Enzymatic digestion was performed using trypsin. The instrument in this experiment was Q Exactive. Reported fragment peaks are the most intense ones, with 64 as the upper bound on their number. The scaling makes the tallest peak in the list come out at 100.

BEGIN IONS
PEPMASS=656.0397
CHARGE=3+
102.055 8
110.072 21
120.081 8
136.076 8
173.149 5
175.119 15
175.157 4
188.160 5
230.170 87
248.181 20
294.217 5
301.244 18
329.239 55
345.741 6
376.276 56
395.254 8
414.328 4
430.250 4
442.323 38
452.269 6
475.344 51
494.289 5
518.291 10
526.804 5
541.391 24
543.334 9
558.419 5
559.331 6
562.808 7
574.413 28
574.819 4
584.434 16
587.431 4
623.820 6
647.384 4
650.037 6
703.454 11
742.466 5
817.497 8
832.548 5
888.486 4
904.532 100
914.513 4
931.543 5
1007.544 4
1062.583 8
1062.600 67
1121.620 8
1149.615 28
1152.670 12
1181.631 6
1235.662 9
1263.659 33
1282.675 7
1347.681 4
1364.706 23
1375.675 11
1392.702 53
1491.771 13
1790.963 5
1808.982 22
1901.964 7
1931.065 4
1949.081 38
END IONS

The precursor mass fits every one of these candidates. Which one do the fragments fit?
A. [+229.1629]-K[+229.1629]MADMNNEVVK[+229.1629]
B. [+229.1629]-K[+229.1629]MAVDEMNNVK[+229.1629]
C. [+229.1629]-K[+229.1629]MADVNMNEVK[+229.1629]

The answer is A, [+229.1629]-K[+229.1629]MADMNNEVVK[+229.1629].

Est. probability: 99%
Matched peaks:
102.055  E immonium
230.170  cleaved tag
294.217  b1^2
376.276  y1
395.254  b3^2
475.344  y2
518.291  b5^2
574.413  y3
587.431  b1
623.820  b7-NH3^2
650.037  precursor-H2O^3
703.454  y4
817.497  y5
904.532  b4
914.513  y6-NH3
931.543  y6
1062.583  y7
1121.620  a6
1149.615  b6
1235.662  a7
1263.659  b7
1364.706  a8
1375.675  b8-NH3
1392.702  b8
1491.771  b9